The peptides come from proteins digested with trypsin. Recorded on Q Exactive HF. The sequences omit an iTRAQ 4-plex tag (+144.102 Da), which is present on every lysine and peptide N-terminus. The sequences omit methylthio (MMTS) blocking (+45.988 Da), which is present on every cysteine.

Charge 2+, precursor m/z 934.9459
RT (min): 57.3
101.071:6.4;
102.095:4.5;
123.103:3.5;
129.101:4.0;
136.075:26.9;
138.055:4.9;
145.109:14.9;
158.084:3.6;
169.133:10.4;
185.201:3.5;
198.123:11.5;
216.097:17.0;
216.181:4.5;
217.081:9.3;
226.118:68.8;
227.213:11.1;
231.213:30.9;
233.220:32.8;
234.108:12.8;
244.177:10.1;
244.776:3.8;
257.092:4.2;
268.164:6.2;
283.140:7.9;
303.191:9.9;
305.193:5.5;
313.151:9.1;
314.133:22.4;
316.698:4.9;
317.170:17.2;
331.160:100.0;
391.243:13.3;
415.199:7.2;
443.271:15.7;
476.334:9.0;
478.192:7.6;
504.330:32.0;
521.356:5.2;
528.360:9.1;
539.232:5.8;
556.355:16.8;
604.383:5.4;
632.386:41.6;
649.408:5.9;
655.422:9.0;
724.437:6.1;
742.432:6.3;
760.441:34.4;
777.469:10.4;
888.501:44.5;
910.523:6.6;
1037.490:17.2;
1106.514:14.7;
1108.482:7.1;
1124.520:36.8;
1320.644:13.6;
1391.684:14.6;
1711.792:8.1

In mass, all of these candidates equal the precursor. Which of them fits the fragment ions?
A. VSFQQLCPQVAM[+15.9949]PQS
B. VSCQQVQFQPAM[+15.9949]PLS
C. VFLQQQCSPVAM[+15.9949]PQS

C.

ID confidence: high
Assigned peaks: 101.071 imm Q; 145.109 tag ion; 198.123 internal-PQ-CO; 216.097 y2-H2O+; 216.181 a1+; 217.081 y2-NH3+; 226.118 internal-PQ; 234.108 y2+; 244.177 b1+; 268.164 internal-PVA; 313.151 y3-H2O+; 314.133 y3-NH3+; 331.160 y3+; 391.243 b2+; 415.199 internal-PVAM[+15.9949]; 476.334 a3+; 478.192 y4+; 504.330 b3+; 632.386 b4+; 742.432 b5-H2O+; 760.441 b5+; 888.501 b6+; 1037.490 b7+; 1106.514 b8-H2O+; 1124.520 b8+; 1320.644 b10+; 1391.684 b11+